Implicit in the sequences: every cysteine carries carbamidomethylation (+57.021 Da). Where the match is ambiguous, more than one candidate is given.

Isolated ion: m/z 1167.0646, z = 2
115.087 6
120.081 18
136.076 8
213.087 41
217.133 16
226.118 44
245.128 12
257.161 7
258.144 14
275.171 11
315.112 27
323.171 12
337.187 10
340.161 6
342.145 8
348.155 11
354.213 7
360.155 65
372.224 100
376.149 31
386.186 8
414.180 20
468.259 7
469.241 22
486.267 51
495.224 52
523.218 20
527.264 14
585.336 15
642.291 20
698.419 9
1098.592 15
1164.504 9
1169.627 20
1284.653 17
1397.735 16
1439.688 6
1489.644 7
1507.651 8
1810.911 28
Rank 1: FPDYPGCVLDAGNTQLVNPQK
Confidence in the match: high
Other possibilities: none close
PTMs: only the fixed ones | Calculated monoisotopic mass: 2332.1158 Da | Cleavages seen: 13 of 20 | Neutral mass: 2332.115 Da
Identified fragments:
imm. F	120.081
imm. Y	136.076
int PD	213.087
a2+	217.133
int PQ	226.118
b2+	245.128
y2-H2O+	257.161
y2-NH3+	258.144
y2+	275.171
int PGC	315.112
int NPQ	340.161
b3-H2O+	342.145
y3-H2O+	354.213
b3+	360.155
y3+	372.224
int PDY	376.149
int PGCV	414.180
y4-H2O+	468.259
y4-NH3+	469.241
y4+	486.267
a4+	495.224
b4+	523.218
int PGCVL	527.264
y5+	585.336
int PGCVLD	642.291
y6+	698.419
y10+	1098.592
b10+	1164.504
y11+	1169.627
y12+	1284.653
y13+	1397.735
b14-H2O+	1489.644
b14+	1507.651
y17+	1810.911

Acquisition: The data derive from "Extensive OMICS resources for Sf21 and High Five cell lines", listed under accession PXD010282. The study covers Spodoptera frugiperda and Trichoplusia ni. Conditions of this sample: strain: Sf21; material: cells; extract: tryptic peptides, high pH reversed-phase prefractionated; method: MaxQuant Andromeda peak list, HCD FTMS. enzyme=trypsin. Multiply charged fragments may be listed at their singly charged m/z, since the data were charge-deconvoluted.